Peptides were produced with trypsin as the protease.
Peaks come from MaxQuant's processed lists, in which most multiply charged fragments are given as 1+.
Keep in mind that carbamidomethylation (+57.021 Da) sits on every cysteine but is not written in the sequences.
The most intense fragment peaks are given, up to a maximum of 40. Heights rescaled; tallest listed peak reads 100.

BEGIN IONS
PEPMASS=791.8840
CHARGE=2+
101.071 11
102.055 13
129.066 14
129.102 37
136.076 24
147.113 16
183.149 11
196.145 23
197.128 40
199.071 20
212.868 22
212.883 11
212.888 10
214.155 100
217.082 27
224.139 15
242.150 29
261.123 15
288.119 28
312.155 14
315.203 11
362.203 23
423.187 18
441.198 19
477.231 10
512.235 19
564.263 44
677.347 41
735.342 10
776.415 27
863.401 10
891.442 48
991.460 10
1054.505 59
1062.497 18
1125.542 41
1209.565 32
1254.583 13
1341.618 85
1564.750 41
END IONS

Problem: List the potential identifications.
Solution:
  QISEAYDVLSDSQK, probability 99%

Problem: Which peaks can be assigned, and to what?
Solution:
ion	m/z
a1	101.071
immonium E	102.055
y1-H2O	129.102
immonium Y	136.076
y1	147.113
internal SE-H2O	199.071
a2	214.155
internal SE	217.082
b2-H2O	224.139
b2	242.150
internal SEA	288.119
b3-NH3	312.155
y3	362.203
b4-NH3	441.198
y4	477.231
b5-NH3	512.235
y5	564.263
y6	677.347
y7	776.415
y8	891.442
y9	1054.505
y10	1125.542
y11	1254.583
y12	1341.618